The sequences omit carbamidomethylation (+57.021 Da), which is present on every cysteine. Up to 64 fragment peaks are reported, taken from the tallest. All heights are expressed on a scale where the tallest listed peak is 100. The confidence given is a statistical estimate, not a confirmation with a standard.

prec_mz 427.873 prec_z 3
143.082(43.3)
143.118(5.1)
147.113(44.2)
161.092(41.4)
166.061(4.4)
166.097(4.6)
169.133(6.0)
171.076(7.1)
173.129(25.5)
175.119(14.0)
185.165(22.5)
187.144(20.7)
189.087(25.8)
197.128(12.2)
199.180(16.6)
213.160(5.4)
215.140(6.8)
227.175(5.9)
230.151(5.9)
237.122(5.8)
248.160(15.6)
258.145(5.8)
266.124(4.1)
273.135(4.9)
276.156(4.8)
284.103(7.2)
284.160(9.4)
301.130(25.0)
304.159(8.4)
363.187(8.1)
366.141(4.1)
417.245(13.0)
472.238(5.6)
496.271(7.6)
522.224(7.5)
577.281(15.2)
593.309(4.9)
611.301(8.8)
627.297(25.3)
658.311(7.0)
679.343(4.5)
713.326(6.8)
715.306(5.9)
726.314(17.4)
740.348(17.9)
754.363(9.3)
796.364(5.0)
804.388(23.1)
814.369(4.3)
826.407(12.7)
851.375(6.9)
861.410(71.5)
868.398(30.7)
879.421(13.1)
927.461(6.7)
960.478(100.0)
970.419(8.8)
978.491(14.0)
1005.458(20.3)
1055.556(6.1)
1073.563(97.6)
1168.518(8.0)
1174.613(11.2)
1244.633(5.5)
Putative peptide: IYHQYCLER (fairly high)
Mods: only the fixed ones
Molecular formula: C57H84N16O16S
Calculated monoisotopic mass: 1280.5972 Da
Cleavages seen: 8 of 8
Taxon: Caenorhabditis elegans
Precursor neutral mass: 1280.597 Da
Stretches of unproven order: none
Labelled peaks: 175.119 [y1]; 304.159 [y2]; 417.245 [y3]; 577.281 [y4]; 740.348 [y5]; 868.398 [y6]; 1005.458 [y7]; 1168.518 [y8]; 851.375 [y6-NH3]

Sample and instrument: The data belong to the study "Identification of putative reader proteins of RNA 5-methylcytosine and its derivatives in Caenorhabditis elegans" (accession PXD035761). The sample comes from Caenorhabditis elegans. Experimental condition: material: whole worm lysate, RNA bait pulldown; time: gravid adult; medium: NGM plates with E. coli HB101. The digestion used trypsin. MS instrument: Q Exactive. Processing: isotope clusters collapsed and converted to charge 1; other peaks left as measured.